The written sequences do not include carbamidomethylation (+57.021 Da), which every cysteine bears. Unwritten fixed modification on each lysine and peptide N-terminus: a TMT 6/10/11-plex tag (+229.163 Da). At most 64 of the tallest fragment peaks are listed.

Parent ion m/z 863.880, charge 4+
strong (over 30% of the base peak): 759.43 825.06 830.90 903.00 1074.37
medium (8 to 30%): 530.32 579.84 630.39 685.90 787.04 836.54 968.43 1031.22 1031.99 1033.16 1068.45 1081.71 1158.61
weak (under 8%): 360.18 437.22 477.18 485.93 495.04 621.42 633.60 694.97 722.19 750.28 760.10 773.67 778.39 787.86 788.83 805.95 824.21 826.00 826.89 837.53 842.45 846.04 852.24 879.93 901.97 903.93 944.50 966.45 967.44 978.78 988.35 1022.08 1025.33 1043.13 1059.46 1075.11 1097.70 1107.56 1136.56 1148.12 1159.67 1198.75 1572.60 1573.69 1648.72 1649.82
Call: PTADDTSAAVTEEMPPLEGDDDTSRMEEVD, 90%
Mods: only the fixed ones
Chemical formula: C137[13C]4H223N34[15N]O61S2
Monoisotopic mass: 3451.4970 Da
Explained intensity: 43%
Cleavages seen: 12 of 29
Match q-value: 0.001
From protein: Heat shock protein HSP 90-alpha (HSP90AA1, P07900)
Specificity: one end was not made by the enzyme
Fragment matches:
903.00  y16^2
825.06  b14^2
759.43  b13^2
530.32  b9^2
1158.61  b10
1033.16  y18^2
1081.71  y9
630.39  b11^2
579.84  b10^2
968.43  y17^2
966.45  y8
1097.70  y19^2
805.95  y14^2
1148.12  y20^2
967.44  y8 iso1
1648.72  b14
1059.46  b9
1043.13  b18^2
978.78  b17^2
1649.82  b14 iso1
1159.67  b10 iso1
778.39  y6

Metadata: Organism(s): Homo sapiens. Experimental condition: fraction: 2. Digestion was done with trypsin. Spectra from Orbitrap Fusion Lumos, fragmentation method CID. Expect fragment mass errors of up to 0.5 m/z.